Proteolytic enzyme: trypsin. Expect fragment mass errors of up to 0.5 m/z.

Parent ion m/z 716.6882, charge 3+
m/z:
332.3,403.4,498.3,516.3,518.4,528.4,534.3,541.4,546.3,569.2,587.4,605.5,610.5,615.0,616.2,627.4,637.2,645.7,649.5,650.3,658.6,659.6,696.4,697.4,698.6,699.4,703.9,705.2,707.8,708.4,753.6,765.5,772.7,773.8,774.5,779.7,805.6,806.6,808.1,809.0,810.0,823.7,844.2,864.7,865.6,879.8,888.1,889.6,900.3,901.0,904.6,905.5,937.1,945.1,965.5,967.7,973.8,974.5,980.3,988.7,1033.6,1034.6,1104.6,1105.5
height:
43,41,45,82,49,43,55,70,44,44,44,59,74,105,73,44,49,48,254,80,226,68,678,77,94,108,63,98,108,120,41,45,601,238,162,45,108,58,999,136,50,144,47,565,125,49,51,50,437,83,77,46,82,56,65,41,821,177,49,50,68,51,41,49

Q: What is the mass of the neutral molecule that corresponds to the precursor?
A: Neutral mass = 3 × (m/z − 1.00728) = 2147.043 Da.

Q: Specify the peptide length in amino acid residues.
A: Its length is 19 residues.

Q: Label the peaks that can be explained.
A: 753.6 (y6); 541.4 (y9++); 615.0 (y10++); 658.6 (y11++); 772.7 (y13++); 808.1 (y14++); 864.7 (y15++); 900.3 (y16++); 973.8 (y17++); 627.4 (b11++); 698.6 (b13++); 937.1 (b17++); 516.3 (b5-H2O); 587.4 (b6-H2O); 649.5 (y17+++ or y11-H2O++)

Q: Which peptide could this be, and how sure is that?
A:
1. TTFALADISFWAAHPENTR [0.99]

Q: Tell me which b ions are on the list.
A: b11, b13 and b17.

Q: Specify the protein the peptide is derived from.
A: DCC-interacting protein 13-alpha (A0A8W8M171), residues 579 to 597; the same sequence is also encoded elsewhere (other genes: 1).